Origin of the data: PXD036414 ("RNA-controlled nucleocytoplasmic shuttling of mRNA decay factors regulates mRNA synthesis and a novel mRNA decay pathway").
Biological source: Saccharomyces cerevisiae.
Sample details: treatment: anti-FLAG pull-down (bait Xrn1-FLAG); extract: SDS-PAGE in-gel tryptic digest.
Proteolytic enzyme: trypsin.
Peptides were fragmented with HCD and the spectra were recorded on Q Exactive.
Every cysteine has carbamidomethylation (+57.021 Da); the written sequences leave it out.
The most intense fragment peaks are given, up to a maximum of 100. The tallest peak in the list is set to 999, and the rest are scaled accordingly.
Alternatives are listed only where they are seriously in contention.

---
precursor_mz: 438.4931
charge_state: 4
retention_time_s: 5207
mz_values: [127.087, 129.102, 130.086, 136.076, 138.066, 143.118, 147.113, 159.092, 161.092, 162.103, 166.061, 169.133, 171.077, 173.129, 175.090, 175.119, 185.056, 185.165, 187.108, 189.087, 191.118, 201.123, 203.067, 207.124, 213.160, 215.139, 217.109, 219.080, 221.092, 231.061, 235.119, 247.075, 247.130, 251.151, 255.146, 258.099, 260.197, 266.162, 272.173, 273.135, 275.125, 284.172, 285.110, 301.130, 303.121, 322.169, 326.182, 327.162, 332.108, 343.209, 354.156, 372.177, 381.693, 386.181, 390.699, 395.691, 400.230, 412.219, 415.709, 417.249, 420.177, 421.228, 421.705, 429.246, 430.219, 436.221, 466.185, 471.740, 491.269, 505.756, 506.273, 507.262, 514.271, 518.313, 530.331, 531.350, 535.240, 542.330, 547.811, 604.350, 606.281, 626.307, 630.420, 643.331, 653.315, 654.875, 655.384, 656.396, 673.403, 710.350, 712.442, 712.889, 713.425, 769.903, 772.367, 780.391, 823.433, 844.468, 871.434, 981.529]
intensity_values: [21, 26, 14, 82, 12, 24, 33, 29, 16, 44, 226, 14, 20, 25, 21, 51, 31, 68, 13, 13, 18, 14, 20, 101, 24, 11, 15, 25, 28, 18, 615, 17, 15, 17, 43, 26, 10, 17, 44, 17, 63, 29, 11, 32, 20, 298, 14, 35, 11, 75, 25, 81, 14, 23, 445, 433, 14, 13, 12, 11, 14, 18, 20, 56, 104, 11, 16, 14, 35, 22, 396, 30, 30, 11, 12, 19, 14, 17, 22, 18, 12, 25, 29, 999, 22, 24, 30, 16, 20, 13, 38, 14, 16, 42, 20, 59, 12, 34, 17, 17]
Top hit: IVDDTLIHGYNLIHK
Chance of being right: 0.90
Modified residues: none; Calculated mass: 1749.9414 Da; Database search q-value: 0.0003; Protein match: Mitochondrial COX1 translation regulator PET309 (PET309, P32522); Location: 833-847
Fragment ions:
129.102  y1-H2O
130.086  y1-NH3
136.076  Imm-Y
147.113  y1
185.165  a2
213.160  b2
266.162  y2-H2O
284.172  y2
491.269  y8(2+)
547.811  y9(2+)
604.350  y10(2+)
654.875  y11(2+)
769.903  y13(2+)
844.468  y7
981.529  y8